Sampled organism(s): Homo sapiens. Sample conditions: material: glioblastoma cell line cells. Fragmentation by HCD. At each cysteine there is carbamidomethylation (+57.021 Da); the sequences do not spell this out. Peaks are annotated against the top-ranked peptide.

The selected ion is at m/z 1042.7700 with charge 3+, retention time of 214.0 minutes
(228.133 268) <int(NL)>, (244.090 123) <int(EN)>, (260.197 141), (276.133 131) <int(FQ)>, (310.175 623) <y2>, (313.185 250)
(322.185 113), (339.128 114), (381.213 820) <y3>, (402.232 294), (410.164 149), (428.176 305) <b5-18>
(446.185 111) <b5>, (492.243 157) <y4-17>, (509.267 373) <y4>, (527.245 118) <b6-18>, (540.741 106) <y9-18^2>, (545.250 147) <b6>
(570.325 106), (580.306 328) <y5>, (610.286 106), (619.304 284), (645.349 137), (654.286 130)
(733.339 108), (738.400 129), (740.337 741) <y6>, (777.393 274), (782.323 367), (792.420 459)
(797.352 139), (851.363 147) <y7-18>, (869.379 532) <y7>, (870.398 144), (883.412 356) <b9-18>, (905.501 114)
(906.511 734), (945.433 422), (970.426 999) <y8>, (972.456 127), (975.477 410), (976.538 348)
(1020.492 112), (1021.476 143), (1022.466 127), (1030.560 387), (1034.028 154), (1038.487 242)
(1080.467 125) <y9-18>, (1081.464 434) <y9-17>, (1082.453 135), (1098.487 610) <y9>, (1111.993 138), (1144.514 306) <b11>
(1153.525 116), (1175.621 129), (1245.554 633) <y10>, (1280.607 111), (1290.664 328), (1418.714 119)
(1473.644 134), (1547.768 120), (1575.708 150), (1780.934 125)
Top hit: EGTSAVENLNEMQCMWFQTECAQAYK with an M+1 precursor (0.85)
Mods: only the fixed ones
Chemical formula: C131H197N35O46S4
Theoretical neutral mass: 3124.3035 Da
Explained intensity: 50%
Bond coverage: 12 of 25
Source protein: N-alpha-acetyltransferase 15, NatA auxiliary subunit (NAA15, Q9BXJ9)
Organism: Homo sapiens
Order not fixed by the main ion series: E1-A5, E7-E11, M12-W16, Y25-K26